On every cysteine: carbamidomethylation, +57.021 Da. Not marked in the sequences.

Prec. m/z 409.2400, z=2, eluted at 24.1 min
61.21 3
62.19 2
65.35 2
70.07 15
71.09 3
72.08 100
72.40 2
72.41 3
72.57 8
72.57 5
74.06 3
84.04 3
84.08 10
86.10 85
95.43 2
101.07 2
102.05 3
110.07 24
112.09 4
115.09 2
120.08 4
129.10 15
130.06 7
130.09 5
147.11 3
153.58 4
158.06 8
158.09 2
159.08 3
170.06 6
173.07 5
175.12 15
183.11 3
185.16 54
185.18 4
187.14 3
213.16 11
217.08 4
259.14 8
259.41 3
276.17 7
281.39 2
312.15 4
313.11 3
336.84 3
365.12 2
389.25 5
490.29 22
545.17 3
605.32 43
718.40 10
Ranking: {"VLDTITR": "99%"}
Molecular formula: C35H64N10O12
Theoretical neutral mass: 816.4705 Da
Explained intensity: 68%
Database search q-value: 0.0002
Source protein: Nitrogen regulatory protein PII (glnB, A0A0K2G9Q0)
Location: 73-79
Protein's organism: Nitrospira moscoviensis
Measured neutral mass: 816.465 Da
Order not shown by the fragments: none
Peak identities: V immonium at 72.08; L/I immonium at 86.10; a2 at 185.16; y5 at 605.32; y4 at 490.29; y1 at 175.12; b2 at 213.16; y6 at 718.40; y2-NH3 at 259.14; y2 at 276.17; y3 at 389.25; R-NH3 immonium at 112.09; int(DT) at 217.08; T immonium at 74.06; y1-NH3 at 158.09

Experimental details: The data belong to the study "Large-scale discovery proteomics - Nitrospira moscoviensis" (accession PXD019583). The origin of the sample is Nitrospira moscoviensis. Recorded for this sample: run type: fraction series; strain: M-1; genome: NZ_CP011801.1; material: cells; medium: NOB mineral salts medium with nitrite; setting: membrane bioreactor, steady state; extract: soluble protein fraction, high pH reversed-phase fractionated; fraction: high pH fraction 6. The protease here was trypsin. Recorded on Q Exactive.